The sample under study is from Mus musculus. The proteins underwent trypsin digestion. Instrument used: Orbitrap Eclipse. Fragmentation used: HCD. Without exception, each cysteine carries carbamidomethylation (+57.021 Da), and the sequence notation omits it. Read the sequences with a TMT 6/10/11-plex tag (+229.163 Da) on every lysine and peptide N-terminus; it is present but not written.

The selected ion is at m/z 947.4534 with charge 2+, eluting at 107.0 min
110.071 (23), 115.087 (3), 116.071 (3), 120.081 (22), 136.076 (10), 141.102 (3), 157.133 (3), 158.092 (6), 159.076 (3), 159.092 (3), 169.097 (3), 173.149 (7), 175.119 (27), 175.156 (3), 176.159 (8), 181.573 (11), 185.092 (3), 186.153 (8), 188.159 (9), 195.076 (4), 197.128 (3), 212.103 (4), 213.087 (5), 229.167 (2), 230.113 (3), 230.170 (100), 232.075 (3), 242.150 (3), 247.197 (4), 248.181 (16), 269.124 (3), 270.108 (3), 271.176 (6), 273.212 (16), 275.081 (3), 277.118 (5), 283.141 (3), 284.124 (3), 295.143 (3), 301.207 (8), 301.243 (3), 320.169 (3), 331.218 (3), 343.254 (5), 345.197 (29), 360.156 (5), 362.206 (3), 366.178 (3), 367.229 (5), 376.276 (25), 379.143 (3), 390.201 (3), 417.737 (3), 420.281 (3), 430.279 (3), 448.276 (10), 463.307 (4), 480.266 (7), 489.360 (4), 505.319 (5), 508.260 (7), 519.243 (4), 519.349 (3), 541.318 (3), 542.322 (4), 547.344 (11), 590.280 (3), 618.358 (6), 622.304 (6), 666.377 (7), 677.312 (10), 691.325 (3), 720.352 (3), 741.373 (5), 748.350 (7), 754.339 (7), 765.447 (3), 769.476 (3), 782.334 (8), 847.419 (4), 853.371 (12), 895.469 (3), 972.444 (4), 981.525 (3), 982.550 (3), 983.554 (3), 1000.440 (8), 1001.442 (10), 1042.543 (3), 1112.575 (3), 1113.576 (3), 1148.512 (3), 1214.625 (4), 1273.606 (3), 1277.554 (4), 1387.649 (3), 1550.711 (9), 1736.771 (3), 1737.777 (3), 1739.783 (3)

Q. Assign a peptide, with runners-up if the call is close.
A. DYNCAFFETSAALR
Est. probability: 0.99

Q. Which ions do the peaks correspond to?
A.
Imm-F	120.08
Imm-Y	136.08
y1-NH3	158.09
y1	175.12
int SAA-H2O	212.10
int SAA	230.11
intact tag	230.17
y2-NH3	271.18
b1	345.20
int AFF	366.18
int CAF	379.14
y4	430.28
a2	480.27
b2	508.26
y6	618.36
b3	622.30
a4	754.34
b4	782.33
b5	853.37
a6	972.44
b6	1000.44
b6 isotope	1001.44
y10	1112.58
y10 isotope	1113.58

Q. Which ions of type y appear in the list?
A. y1, y4, y6 and y10.

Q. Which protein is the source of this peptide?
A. GTP-binding protein Rit2 (Rit2, P70425), residues 154 to 167.

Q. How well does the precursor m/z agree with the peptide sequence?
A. theoretical_mz=947.4538; error=-0.4 ppm.

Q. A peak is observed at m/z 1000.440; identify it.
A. The ion b6 accounts for m/z 1000.440: the first 6 residues (DYNCAF), charge 1+.